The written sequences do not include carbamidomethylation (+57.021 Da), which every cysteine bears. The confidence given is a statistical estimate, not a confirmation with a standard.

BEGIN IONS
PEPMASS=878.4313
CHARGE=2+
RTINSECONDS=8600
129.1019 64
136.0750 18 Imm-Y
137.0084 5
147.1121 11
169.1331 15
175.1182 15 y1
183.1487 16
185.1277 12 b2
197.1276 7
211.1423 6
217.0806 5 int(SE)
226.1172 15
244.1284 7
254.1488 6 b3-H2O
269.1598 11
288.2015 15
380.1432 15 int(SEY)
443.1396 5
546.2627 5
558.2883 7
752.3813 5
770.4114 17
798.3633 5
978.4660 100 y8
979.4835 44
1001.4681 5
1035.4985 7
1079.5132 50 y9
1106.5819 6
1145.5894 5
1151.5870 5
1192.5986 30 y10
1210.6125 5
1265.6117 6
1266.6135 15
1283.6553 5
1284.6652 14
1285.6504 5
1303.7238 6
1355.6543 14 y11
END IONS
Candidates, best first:
1) LASEYLTPEEMVAFR, probability 0.99
Modified residues: none
Precursor error: -3.9 ppm
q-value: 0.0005
Neutral mass: 1754.848 Da
Residues the ladder does not order: L1-A2, S3-E4, P8-F14

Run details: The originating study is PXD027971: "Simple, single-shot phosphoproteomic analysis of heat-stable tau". Species in the dataset: Macaca mulatta and Rattus norvegicus. Conditions of this sample: material: dorsolateral prefrontal cortex; time: 19.5 years of age; age group: aged, low tau phosphorylation; extract: heat-stable fraction, total lysate (unenriched). For digestion, trypsin was used. Instrument = Q Exactive.